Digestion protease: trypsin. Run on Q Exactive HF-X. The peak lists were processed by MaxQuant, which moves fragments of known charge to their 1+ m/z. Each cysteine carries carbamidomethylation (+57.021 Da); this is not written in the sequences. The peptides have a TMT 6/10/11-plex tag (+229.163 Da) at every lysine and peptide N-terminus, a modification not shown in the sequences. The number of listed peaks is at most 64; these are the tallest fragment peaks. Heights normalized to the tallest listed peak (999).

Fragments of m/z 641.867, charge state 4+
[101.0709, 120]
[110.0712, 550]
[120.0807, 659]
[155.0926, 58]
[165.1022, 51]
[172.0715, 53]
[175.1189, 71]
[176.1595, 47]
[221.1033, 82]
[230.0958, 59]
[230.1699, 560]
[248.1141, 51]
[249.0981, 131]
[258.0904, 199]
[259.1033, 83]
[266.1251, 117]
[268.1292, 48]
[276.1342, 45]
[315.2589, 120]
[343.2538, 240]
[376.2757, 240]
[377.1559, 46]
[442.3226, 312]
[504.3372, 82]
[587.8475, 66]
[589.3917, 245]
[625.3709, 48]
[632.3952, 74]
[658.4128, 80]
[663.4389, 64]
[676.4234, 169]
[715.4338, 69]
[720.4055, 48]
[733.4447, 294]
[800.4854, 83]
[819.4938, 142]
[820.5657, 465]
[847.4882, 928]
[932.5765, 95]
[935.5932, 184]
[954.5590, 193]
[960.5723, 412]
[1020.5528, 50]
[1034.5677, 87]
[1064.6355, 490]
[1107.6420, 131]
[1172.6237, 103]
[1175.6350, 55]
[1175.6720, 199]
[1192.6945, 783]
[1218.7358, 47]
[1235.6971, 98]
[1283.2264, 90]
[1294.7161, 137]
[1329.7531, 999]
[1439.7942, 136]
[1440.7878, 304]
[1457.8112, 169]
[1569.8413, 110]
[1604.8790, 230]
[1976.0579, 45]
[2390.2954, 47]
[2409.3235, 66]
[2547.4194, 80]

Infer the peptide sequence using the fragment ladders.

The 4+ precursor ion, m/z 641.867, has neutral mass 2563.439 Da.

y series, C-terminal end first, starting from the mass of water plus a proton (19.018):
y1 376.2757: +357.2579 = K(+229.16)
y3 820.5657: +444.2900 = possibly K(+229.16) + S
y4 935.5932: +115.0275 = D
y5 1064.6355: +129.0423 = E
y6 1192.6945: +128.0590 = Q
y7 1329.7531: +137.0586 = H
y8 1457.8112: +128.0581 = Q
y9 1604.8790: +147.0678 = F
y 1976.0579: +371.1789 = a gap (residues unknown)
Delta (MH+ - last y): 588.39 = a gap (residues unknown)

The b ladder begins at 1.007 (a proton) and is read from the N-terminus:
b1 343.2538: +342.2465 = L/I with the terminal +229.16
b2 442.3226: +99.0688 = V
b3 589.3917: +147.0691 = F
b4 676.4234: +87.0317 = S
b5 733.4447: +57.0213 = G
b6 847.4882: +114.0435 = N
b7 960.5723: +113.0841 = L/I
b8 1107.6420: +147.0697 = F
b9 1235.6971: +128.0551 = Q

Together the steps give LVFSGNLFQHQED{444.2900}K, with each open stretch written as its mass. Mass does not tell L from I, so L stands for either.

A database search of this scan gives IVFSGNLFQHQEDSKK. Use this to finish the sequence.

444.2900 = SK[TMT6plex] (calculated 444.290)
Its calculated mass is 2563.437 Da, and the precursor gives 2563.439.

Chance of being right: 0.99
Labelled peaks:
1329.75  y7
847.49  b6
1192.69  y6
120.08  imm. F
230.17  whole tag
110.07  imm. H
1064.64  y5
820.57  y3
960.57  b7
442.32  b2
1440.79  y8-17
733.44  b5
589.39  b3
376.28  y1
343.25  b1
1604.88  y9
1175.67  y6-17
935.59  y4
1457.81  y8
676.42  b4
819.49  a6
1439.79  y8-18
1107.64  b8
315.26  a1
101.07  imm. Q
266.13  internal QH
1235.70  b9
932.58  a7
259.10  internal SGN
658.41  b4-18
715.43  b5-18
587.85  y6-18^2
172.07  internal GN
720.41  y8-18^2
276.13  internal FQ
1976.06  y13